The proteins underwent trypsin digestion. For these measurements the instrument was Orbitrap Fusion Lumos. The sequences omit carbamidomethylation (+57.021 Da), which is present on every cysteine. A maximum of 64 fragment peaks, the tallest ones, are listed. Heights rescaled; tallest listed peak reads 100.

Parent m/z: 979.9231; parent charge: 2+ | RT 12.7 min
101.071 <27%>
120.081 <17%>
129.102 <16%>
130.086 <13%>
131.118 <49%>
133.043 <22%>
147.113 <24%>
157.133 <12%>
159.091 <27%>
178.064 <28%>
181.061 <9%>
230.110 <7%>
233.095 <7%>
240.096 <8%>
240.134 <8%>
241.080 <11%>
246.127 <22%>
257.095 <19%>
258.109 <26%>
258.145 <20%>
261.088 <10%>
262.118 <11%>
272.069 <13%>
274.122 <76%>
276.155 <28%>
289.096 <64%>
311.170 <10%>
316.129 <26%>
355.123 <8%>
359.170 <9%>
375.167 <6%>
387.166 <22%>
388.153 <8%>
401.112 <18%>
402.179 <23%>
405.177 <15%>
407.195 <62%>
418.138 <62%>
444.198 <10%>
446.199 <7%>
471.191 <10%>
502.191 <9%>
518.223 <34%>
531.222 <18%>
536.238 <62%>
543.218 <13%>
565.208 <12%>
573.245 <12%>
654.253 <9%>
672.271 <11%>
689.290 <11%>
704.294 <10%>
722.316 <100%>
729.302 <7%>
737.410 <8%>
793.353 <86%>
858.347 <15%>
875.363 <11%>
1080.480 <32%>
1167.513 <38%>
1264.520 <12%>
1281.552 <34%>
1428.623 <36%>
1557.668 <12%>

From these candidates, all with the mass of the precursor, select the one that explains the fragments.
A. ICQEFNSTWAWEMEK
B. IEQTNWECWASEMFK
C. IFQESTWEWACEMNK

Answer: A, ICQEFNSTWAWEMEK. The counts of b and y ions that match are 14 for A, 1 for B and 1 for C.

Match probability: 0.99
Fragment annotation: 722.316 is y5 | 793.353 is y6 | 274.122 is b2 | 289.096 is int(CQ) | 536.238 is y4 | 418.138 is int(CQE) | 407.195 is y3 | 1167.513 is y9 | 1428.623 is y11 | 518.223 is y4-H2O | 1281.552 is y10 | 1080.480 is y8 | 276.155 is y2 | 159.091 is immonium W | 101.071 is immonium Q | 258.109 is int(QE) | 316.129 is int(WE) | 147.113 is y1 | 402.179 is b3 | 387.166 is int(AWE) | 246.127 is a2 | 133.043 is immonium C(cam) | 258.145 is y2-H2O | 531.222 is b4 | 120.081 is immonium F | 129.102 is y1-H2O | 405.177 is int(QEF) | 130.086 is y1-NH3 | 573.245 is int(WAWE) | 1557.668 is y12 | 565.208 is int(CQEF) | 1264.520 is y10-NH3 | 262.118 is int(FN) | 261.088 is int(EM) | 359.170 is int(TWA) | 240.096 is int(QE-H2O) | 233.095 is int(EM-CO) | 375.167 is int(STW)